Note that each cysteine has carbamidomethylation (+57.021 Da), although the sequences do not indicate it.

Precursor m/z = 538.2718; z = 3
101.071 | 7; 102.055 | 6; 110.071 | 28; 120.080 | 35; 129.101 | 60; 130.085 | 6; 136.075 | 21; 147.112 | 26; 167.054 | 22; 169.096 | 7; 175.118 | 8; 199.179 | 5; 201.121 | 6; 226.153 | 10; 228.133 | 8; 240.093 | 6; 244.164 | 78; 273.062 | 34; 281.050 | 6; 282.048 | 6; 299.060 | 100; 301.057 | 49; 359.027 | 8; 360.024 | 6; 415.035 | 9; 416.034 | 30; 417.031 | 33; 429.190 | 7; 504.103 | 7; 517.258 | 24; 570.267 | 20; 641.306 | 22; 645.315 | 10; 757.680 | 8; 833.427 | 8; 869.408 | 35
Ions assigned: y1+ +K (147.112); y2+ +P (244.164); y5+ +ASD (517.258); y6+ +Q (645.315); b5+ (570.267); b6+ +A (641.306); b8+ +ID (869.408); y1-H2O+ (129.101); y1-NH3+ (130.085); y2-H2O+ (226.153); Q immonium (101.071); H immonium (110.071)
Suggested sequence: TSMHIAIDVQASDPK (99%)
Mods: none
Molecular formula: C68H113N19O24S
Theoretical neutral mass: 1611.7927 Da
Neutral mass: 1611.794 Da

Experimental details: The sample was prepared from Vibrio cholerae O1 biovar El Tor str. N16961. Sample conditions: material: cell lysate immunoprecipitate; genotype: wild type with SPA-tagged vcdP over-expression plasmid; treatment: anti-FLAG pull-down; medium: LB; time: mid-log phase. The peptides result from digestion with trypsin. Instrument used: Q Exactive Plus. Fragmentation used: HCD.